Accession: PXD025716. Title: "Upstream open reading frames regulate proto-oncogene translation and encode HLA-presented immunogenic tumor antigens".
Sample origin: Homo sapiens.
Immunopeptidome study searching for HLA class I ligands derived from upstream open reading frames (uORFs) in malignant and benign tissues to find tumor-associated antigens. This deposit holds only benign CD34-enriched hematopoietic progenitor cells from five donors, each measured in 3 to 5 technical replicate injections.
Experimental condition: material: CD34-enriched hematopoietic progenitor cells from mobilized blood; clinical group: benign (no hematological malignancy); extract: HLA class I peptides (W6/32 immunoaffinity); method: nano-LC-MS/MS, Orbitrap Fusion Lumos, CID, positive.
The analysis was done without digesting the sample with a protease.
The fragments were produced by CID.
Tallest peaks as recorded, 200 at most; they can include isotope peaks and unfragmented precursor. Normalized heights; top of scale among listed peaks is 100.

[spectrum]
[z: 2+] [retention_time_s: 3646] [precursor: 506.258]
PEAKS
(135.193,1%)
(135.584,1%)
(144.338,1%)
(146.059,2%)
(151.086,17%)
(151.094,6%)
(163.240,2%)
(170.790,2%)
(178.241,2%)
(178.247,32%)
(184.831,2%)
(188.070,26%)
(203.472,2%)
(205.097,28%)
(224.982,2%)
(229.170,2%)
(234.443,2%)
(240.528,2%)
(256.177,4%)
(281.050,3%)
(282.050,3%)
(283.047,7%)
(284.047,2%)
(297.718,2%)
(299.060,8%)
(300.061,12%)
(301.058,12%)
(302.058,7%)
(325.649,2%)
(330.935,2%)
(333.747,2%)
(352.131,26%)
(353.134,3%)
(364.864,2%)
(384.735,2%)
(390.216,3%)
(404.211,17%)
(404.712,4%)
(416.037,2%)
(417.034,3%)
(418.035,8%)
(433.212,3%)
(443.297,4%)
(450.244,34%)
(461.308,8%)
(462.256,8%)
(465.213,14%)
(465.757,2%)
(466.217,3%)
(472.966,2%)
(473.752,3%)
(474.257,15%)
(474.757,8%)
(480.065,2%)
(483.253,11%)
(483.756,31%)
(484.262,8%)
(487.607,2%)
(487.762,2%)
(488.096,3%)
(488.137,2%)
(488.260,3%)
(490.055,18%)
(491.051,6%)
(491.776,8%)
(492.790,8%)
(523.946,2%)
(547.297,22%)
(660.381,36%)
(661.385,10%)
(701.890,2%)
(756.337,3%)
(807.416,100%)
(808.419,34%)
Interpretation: RVYGALM(ox)W, probability 99%
Molecular formula: C47H70N12O11S
Calculated monoisotopic mass: 1010.5008 Da
Matched intensity: 48%
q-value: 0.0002
Neutral mass: 1010.501 Da
Order not fixed by the main ion series: R1-V2, Y3-A5
Assigned peaks: 807.416: b7 | 660.381: b6 | 808.419: b7 isotope | 205.097: y1 | 352.131: y2 | 547.297: b5 | 404.211: b7(2+) | 474.257: parent-64(2+) | 465.213: y3 | 661.385: b6 isotope | 474.757: parent-64(2+) isotope | 404.712: b7(2+) isotope | 256.177: b2 | 756.337: y6 | 353.134: y2 isotope | 466.217: y3 isotope